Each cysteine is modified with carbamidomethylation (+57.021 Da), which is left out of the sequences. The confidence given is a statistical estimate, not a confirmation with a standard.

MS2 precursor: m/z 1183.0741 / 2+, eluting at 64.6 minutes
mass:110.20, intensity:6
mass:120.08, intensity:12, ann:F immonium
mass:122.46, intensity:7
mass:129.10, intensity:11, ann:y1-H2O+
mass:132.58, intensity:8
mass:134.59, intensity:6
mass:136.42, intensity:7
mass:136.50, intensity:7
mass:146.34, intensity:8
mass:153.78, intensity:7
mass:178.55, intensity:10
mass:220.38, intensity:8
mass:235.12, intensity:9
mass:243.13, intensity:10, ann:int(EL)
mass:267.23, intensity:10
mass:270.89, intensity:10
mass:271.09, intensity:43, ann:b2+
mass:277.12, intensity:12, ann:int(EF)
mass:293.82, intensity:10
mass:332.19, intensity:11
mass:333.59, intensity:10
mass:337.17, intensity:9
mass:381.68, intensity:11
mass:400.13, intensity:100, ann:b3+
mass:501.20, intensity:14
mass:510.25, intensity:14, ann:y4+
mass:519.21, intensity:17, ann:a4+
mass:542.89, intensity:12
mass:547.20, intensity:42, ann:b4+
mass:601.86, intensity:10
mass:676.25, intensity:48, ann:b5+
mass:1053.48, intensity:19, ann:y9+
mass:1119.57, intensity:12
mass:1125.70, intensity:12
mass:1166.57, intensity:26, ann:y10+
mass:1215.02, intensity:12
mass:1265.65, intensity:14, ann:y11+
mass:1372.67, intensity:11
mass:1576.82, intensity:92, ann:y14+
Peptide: [+26.0157]-EDEFELPTLVLSENNVTFDK
Reliability: 0.40
Measured neutral mass: 2364.134 Da

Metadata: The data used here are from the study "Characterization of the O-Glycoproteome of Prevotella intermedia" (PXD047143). The sample under study is from Prevotella intermedia ATCC 25611 = DSM 20706. Sample details: strain: ATCC 25611. Digestion enzyme: trypsin. Measurements were performed with Orbitrap Fusion Lumos as the instrument.